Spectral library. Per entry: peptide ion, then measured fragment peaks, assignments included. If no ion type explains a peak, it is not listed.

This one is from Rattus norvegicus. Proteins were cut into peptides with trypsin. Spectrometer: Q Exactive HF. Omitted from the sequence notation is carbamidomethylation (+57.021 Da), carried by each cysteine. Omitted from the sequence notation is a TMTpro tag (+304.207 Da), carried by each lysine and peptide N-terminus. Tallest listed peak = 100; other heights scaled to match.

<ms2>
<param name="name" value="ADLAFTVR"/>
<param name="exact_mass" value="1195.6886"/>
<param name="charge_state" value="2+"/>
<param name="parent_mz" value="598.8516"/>
<peaks>
<pt mz="120.081" intensity="37" label="F immonium"/>
<pt mz="158.092" intensity="12" label="y1-NH3"/>
<pt mz="175.119" intensity="37" label="y1"/>
<pt mz="305.214" intensity="21" label="intact tag"/>
<pt mz="348.257" intensity="8" label="a1"/>
<pt mz="491.277" intensity="15" label="b2"/>
<pt mz="604.362" intensity="13" label="b3"/>
<pt mz="675.399" intensity="32" label="b4"/>
<pt mz="706.425" intensity="64" label="y6"/>
<pt mz="821.451" intensity="7" label="y7"/>
<pt mz="822.467" intensity="13" label="b5"/>
<pt mz="905.505" intensity="7" label="b6-H2O"/>
<pt mz="923.515" intensity="6" label="b6"/>
<pt mz="1196.696" intensity="100" label="parent"/>
</peaks>
</ms2>
Confidence: 99%

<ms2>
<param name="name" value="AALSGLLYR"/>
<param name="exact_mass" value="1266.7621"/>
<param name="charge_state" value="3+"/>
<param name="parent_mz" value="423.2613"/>
<peaks>
<pt mz="117.066" intensity="2" label="int(SG-CO)"/>
<pt mz="136.076" intensity="9" label="Y immonium"/>
<pt mz="143.118" intensity="7" label="int(GL-CO)"/>
<pt mz="145.061" intensity="2" label="int(SG)"/>
<pt mz="158.092" intensity="5" label="y1-NH3"/>
<pt mz="171.113" intensity="2" label="int(GL)"/>
<pt mz="175.119" intensity="21" label="y1"/>
<pt mz="249.160" intensity="5" label="int(LY-CO)"/>
<pt mz="258.145" intensity="7" label="int(LSG)"/>
<pt mz="277.152" intensity="3" label="int(LY)"/>
<pt mz="284.197" intensity="2" label="int(GLL)"/>
<pt mz="305.214" intensity="4" label="intact tag"/>
<pt mz="321.155" intensity="13" label="y2-NH3"/>
<pt mz="338.182" intensity="21" label="y2"/>
<pt mz="348.256" intensity="7" label="a1"/>
<pt mz="376.251" intensity="46" label="b1"/>
<pt mz="419.293" intensity="10" label="a2"/>
<pt mz="434.239" intensity="5" label="y3-NH3"/>
<pt mz="447.288" intensity="100" label="b2"/>
<pt mz="451.266" intensity="43" label="y3"/>
<pt mz="532.378" intensity="6" label="a3"/>
<pt mz="560.372" intensity="24" label="b3"/>
<pt mz="564.350" intensity="15" label="y4"/>
<pt mz="621.371" intensity="38" label="y5"/>
<pt mz="629.394" intensity="5" label="b4-H2O"/>
<pt mz="647.405" intensity="6" label="b4"/>
<pt mz="686.415" intensity="7" label="b5-H2O"/>
<pt mz="690.393" intensity="4" label="y6-H2O"/>
<pt mz="704.426" intensity="14" label="b5"/>
<pt mz="708.404" intensity="51" label="y6"/>
<pt mz="817.509" intensity="2" label="b6"/>
<pt mz="821.487" intensity="2" label="y7"/>
</peaks>
</ms2>
Confidence: 99%

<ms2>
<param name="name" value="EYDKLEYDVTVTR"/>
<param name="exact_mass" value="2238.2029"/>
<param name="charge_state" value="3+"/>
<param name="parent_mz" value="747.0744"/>
<peaks>
<pt mz="175.119" intensity="10" label="y1"/>
<pt mz="305.214" intensity="5" label="intact tag"/>
<pt mz="434.257" intensity="6" label="b1"/>
<pt mz="575.351" intensity="28" label="y5"/>
<pt mz="712.347" intensity="10" label="b3"/>
<pt mz="853.441" intensity="9" label="y7"/>
<pt mz="903.482" intensity="6" label="y12++"/>
<pt mz="982.482" intensity="6" label="y8"/>
<pt mz="1095.569" intensity="6" label="y9"/>
<pt mz="1144.649" intensity="5" label="b4"/>
<pt mz="1257.734" intensity="5" label="b5"/>
<pt mz="1386.776" intensity="9" label="b6"/>
<pt mz="1527.869" intensity="15" label="y10"/>
<pt mz="1664.866" intensity="19" label="b8"/>
<pt mz="1763.934" intensity="4" label="b9"/>
<pt mz="1846.973" intensity="5" label="b10-H2O"/>
<pt mz="1864.981" intensity="5" label="b10"/>
<pt mz="2239.212" intensity="100" label="parent"/>
</peaks>
</ms2>
Confidence: 99%

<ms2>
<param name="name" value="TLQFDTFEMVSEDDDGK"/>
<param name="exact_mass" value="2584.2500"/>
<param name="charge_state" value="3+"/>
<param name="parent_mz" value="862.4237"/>
<peaks>
<pt mz="120.081" intensity="93" label="F immonium"/>
<pt mz="217.082" intensity="10" label="int(DT)"/>
<pt mz="277.118" intensity="18" label="int(FE)"/>
<pt mz="305.214" intensity="17" label="intact tag"/>
<pt mz="406.262" intensity="9" label="b1"/>
<pt mz="451.320" intensity="36" label="y1"/>
<pt mz="508.341" intensity="44" label="y2"/>
<pt mz="519.346" intensity="20" label="b2"/>
<pt mz="623.368" intensity="23" label="y3"/>
<pt mz="647.405" intensity="82" label="b3"/>
<pt mz="738.396" intensity="24" label="y4"/>
<pt mz="794.473" intensity="37" label="b4"/>
<pt mz="853.420" intensity="34" label="y5"/>
<pt mz="909.500" intensity="57" label="b5"/>
<pt mz="982.466" intensity="18" label="y6"/>
<pt mz="992.537" intensity="71" label="b6-H2O"/>
<pt mz="1010.548" intensity="100" label="b6"/>
<pt mz="1051.486" intensity="10" label="y7-H2O"/>
<pt mz="1069.497" intensity="59" label="y7"/>
<pt mz="1139.606" intensity="32" label="b7-H2O"/>
<pt mz="1157.617" intensity="17" label="b7"/>
<pt mz="1168.565" intensity="13" label="y8"/>
<pt mz="1268.648" intensity="13" label="b8-H2O"/>
<pt mz="1286.659" intensity="42" label="b8"/>
<pt mz="1417.700" intensity="11" label="b9"/>
</peaks>
</ms2>
Confidence: 99%

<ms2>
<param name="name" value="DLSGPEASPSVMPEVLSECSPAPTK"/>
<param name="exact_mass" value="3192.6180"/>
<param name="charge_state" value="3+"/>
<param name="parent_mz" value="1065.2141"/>
<peaks>
<pt mz="227.102" intensity="19" label="int(PE)"/>
<pt mz="266.150" intensity="7" label="int(PAP)"/>
<pt mz="326.171" intensity="22" label="int(PEV)"/>
<pt mz="420.241" intensity="7" label="b1"/>
<pt mz="439.255" intensity="7" label="int(PEVL)"/>
<pt mz="451.320" intensity="17" label="y1"/>
<pt mz="533.325" intensity="7" label="b2"/>
<pt mz="552.367" intensity="7" label="y2"/>
<pt mz="620.357" intensity="12" label="b3"/>
<pt mz="649.420" intensity="100" label="y3"/>
<pt mz="677.383" intensity="24" label="b4"/>
<pt mz="720.457" intensity="12" label="y4"/>
<pt mz="817.510" intensity="77" label="y5"/>
<pt mz="903.470" intensity="58" label="b6"/>
<pt mz="904.542" intensity="21" label="y6"/>
<pt mz="946.512" intensity="8" label="a7"/>
<pt mz="974.508" intensity="84" label="b7"/>
<pt mz="1033.548" intensity="7" label="a8"/>
<pt mz="1043.531" intensity="32" label="b8-H2O"/>
<pt mz="1061.543" intensity="90" label="b8"/>
<pt mz="1193.615" intensity="8" label="y8"/>
<pt mz="1227.617" intensity="13" label="b10-H2O"/>
<pt mz="1245.629" intensity="14" label="b10"/>
<pt mz="1280.648" intensity="17" label="y9"/>
<pt mz="1326.685" intensity="20" label="b11-H2O"/>
<pt mz="1344.697" intensity="28" label="b11"/>
<pt mz="1393.732" intensity="7" label="y10"/>
<pt mz="1475.736" intensity="48" label="b12"/>
<pt mz="1718.894" intensity="11" label="y13"/>
</peaks>
</ms2>
Confidence: 99%

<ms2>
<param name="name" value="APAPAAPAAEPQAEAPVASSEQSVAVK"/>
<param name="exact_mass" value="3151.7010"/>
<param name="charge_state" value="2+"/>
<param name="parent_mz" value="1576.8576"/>
<peaks>
<pt mz="240.134" intensity="10" label="int(APA)"/>
<pt mz="305.214" intensity="11" label="intact tag"/>
<pt mz="337.188" intensity="8" label="int(PAPA)"/>
<pt mz="348.256" intensity="14" label="a1"/>
<pt mz="369.177" intensity="10" label="int(PAAE)"/>
<pt mz="376.251" intensity="93" label="b1"/>
<pt mz="408.224" intensity="15" label="int(PAPAA)"/>
<pt mz="451.320" intensity="53" label="y1"/>
<pt mz="497.235" intensity="8" label="int(PQAEA)"/>
<pt mz="516.346" intensity="15" label="a3"/>
<pt mz="544.341" intensity="73" label="b3"/>
<pt mz="550.388" intensity="27" label="y2"/>
<pt mz="621.425" intensity="53" label="y3"/>
<pt mz="684.436" intensity="10" label="a5"/>
<pt mz="712.431" intensity="49" label="b5"/>
<pt mz="720.494" intensity="15" label="y4"/>
<pt mz="755.473" intensity="12" label="a6"/>
<pt mz="783.468" intensity="100" label="b6"/>
<pt mz="807.525" intensity="24" label="y5"/>
<pt mz="935.584" intensity="13" label="y6"/>
<pt mz="951.558" intensity="17" label="b8"/>
<pt mz="1022.595" intensity="20" label="b9"/>
<pt mz="1064.627" intensity="8" label="y7"/>
<pt mz="1151.640" intensity="75" label="b10"/>
<pt mz="1238.692" intensity="20" label="y9"/>
<pt mz="1309.728" intensity="23" label="y10"/>
<pt mz="1447.786" intensity="7" label="b13"/>
<pt mz="1505.849" intensity="55" label="y12"/>
<pt mz="1647.865" intensity="16" label="b15"/>
<pt mz="1705.930" intensity="7" label="y14"/>
<pt mz="2370.247" intensity="12" label="y21"/>
</peaks>
</ms2>
Confidence: 99%